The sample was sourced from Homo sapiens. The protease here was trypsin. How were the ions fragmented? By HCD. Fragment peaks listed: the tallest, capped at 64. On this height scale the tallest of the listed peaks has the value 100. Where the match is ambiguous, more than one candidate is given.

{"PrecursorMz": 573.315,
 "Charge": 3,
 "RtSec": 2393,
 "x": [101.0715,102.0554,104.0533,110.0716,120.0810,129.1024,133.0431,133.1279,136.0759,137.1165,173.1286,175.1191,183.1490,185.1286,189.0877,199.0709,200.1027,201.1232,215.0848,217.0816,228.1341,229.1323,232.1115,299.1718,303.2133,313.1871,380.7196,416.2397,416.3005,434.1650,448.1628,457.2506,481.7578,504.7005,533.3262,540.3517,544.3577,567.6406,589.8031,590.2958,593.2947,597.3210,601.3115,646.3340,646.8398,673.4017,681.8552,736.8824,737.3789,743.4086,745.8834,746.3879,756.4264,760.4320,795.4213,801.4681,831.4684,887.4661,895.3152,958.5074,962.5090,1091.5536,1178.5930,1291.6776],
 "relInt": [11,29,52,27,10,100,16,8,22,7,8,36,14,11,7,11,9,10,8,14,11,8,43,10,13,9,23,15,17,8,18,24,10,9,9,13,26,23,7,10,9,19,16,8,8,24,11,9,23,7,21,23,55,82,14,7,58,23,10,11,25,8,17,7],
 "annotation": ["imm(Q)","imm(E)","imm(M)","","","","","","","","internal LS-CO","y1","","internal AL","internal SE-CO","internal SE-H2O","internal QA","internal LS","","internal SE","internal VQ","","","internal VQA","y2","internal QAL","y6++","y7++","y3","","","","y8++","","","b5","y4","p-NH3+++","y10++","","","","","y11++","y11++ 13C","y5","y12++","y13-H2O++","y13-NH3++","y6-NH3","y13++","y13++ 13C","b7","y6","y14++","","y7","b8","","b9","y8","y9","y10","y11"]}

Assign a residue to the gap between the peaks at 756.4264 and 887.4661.
The observed gap, 131.0397, agrees with the residue mass of methionine (M), 131.0405.

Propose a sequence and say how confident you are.
KVQALSEMASEQLKR
Probability: 99%

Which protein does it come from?
mRNA export factor GLE1 (GLE1, Q53GS7), residues 157 to 171.

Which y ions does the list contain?
y1, y2, y3, y4, y5, y6, y7, y8, y9, y10, y11, y12, y13 and y14.

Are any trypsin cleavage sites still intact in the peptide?
2, located after K1 and K14.

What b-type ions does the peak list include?
b5, b7, b8 and b9.